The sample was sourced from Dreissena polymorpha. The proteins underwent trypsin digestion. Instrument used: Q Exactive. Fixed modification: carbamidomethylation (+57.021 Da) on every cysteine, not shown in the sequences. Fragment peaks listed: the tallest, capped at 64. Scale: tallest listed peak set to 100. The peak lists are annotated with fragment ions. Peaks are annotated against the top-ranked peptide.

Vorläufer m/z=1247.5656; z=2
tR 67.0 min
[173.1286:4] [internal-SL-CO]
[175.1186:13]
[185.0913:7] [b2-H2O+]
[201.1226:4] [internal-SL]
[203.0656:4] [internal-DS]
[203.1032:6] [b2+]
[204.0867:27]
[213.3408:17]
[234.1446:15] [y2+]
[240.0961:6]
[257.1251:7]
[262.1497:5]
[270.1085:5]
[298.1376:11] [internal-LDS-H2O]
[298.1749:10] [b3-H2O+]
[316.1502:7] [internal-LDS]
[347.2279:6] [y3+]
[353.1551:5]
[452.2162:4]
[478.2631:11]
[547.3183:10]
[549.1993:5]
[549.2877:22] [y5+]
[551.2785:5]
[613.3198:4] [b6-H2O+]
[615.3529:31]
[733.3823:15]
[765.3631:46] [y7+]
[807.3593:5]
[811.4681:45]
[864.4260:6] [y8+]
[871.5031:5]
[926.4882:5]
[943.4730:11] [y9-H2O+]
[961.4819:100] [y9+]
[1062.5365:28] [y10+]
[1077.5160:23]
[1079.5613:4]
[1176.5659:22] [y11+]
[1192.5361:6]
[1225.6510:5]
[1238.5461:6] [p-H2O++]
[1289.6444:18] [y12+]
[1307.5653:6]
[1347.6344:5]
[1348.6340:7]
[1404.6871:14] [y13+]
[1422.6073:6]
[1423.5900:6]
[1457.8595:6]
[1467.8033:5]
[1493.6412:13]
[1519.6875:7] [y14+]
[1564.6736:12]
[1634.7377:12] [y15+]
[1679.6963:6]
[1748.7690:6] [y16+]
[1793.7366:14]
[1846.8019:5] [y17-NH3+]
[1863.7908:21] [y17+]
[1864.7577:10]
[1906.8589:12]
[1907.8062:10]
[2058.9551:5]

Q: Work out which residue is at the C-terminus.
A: Lysine, symbol K.

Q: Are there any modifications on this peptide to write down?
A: No modification to report.

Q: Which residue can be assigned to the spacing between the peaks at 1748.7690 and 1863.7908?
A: Difference 115.0218, in line with aspartate (D) (residue mass 115.0269).

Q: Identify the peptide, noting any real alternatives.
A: TTLDSLDNDDDLNTPVSESDLSK
Certainty: high, 99%
Also possible: n/a

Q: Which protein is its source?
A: non-specific serine/threonine protein kinase (DPMN_027038, A0A9D4LWA3), residues 838 to 860.

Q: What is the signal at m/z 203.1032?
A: m/z 203.1032 is due to b2+, that is, the first 2 residues (TT), charge 1+.

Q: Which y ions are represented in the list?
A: y2, y3, y5, y7, y8, y9, y10, y11, y12, y13, y14, y15, y16 and y17.